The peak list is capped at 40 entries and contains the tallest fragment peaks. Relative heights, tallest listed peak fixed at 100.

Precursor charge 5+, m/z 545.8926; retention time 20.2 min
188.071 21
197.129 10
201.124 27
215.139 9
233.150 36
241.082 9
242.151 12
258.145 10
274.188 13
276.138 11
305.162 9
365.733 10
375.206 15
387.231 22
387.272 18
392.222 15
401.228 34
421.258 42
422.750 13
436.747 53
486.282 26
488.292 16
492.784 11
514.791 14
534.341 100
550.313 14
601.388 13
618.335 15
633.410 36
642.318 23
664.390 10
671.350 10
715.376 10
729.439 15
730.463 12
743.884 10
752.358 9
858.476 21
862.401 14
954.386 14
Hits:
#1 LVRHASHAVGAGSADGHSVDAPVLVRF - 0.99
Modifications: none
Chemical formula: C119H189N39O35
Monoisotopic mass: 2724.4208 Da
Precursor mass error: +2.1 ppm
Bonds covered: 13 of 26
Source protein: ABC transporter, ATP-binding protein NrtD (NITMOv2_1273, A0A0K2G9Q5)
Fragment annotation:
534.341  y4
436.747  b8++
421.258  y3
633.410  y5
401.228  b7++
486.282  b9++
642.318  b20+++
392.222  b7-H2O++
550.313  b11++
514.791  b10++
730.463  y6
197.129  PV internal
664.390  b6
365.733  y6++
743.884  b16++
715.376  b15++
305.162  y2-NH3

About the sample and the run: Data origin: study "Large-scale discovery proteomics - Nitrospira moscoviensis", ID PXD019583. Sample organism: Nitrospira moscoviensis. Experimental condition: strain: M-1; genome: NZ_CP011801.1; material: cells; medium: NOB mineral salts medium with nitrite; setting: membrane bioreactor, steady state; extract: membrane protein fraction (DDM solubilised). The proteins had been digested by chymotrypsin. Spectra from Q Exactive.